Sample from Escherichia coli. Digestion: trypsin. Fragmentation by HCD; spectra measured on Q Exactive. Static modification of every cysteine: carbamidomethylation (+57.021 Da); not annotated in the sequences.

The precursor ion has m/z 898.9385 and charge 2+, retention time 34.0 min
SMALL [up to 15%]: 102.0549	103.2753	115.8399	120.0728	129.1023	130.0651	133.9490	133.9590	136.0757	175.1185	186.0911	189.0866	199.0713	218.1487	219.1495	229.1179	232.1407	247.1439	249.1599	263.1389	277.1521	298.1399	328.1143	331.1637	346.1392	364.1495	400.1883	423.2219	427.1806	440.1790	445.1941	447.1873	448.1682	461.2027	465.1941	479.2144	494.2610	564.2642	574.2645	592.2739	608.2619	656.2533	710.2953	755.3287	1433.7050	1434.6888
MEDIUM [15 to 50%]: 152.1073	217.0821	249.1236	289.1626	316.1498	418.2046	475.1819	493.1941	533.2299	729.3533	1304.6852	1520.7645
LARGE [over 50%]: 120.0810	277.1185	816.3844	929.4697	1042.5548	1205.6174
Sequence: FESEVYILSK[Crotonyl]DEGGR, probability 99%
Mods: crotonylation on K10 | Monoisotopic mass: 1795.8628 Da | Intensity explained: 85% | Cleavages seen: 13 of 14 | Protein match: Elongation factor Tu (tufA, P0A6N3) | Order not shown by the fragments: F1-E2
Labelled peaks: 102.0549 is Imm-E, 120.0810 is Imm-F, 136.0757 is Imm-Y, 175.1185 is y1, 189.0866 is internal ES-CO, 199.0713 is internal ES-H2O, 217.0821 is internal ES, 229.1179 is internal EV, 232.1407 is y2, 249.1236 is a2, 263.1389 is internal VY, 277.1185 is b2, 289.1626 is y3, 298.1399 is internal SEV-H2O, 316.1498 is internal SEV, 346.1392 is b3-H2O, 364.1495 is b3, 418.2046 is y4, 445.1941 is internal ESEV, 475.1819 is b4-H2O, 479.2144 is internal SEVY, 493.1941 is b4, 533.2299 is y5, 729.3533 is y6, 755.3287 is b6, 816.3844 is y7, 929.4697 is y8, 1042.5548 is y9, 1205.6174 is y10, 1304.6852 is y11, 1520.7645 is y13